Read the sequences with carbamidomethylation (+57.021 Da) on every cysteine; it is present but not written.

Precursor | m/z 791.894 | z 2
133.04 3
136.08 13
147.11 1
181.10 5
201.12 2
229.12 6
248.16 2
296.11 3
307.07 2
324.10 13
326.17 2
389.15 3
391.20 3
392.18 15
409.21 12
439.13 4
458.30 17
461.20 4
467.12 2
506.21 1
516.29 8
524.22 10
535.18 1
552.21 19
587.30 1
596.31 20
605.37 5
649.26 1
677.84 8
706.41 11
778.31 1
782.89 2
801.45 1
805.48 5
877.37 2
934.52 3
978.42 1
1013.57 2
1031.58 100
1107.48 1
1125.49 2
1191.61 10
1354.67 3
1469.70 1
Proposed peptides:
  LDYCPEVTFPLTK (0.99)
PTMs: only the fixed ones; Chemical formula: C73H111N15O22S; Calculated mass: 1581.7749 Da; Share of listed intensity explained: 90%; Precursor neutral mass: 1581.773 Da
Ions assigned:
ion	m/z
y1	147.11
y2	248.16
y4	458.30
y5	605.37
y6	706.41
y7	805.48
y8	934.52
y9	1031.58
y9^2	516.29
y10	1191.61
y10^2	596.31
y11	1354.67
y11^2	677.84
y12	1469.70
b2	229.12
b3	392.18
b4	552.21
b5	649.26
b6	778.31
b7	877.37
b8	978.42
b9	1125.49
y9-18	1013.57
y10-18^2	587.30
b9-18	1107.48
a2	201.12
a4	524.22
p-18^2	782.89
int. YC-28	296.11
int. YC	324.10
int. PEV	326.17
int. DYC	439.13
immonium C(cam)	133.04
immonium Y	136.08

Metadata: The sample: run type: standard. Tandem mass spectra were obtained by HCD. Source: synthetic peptides.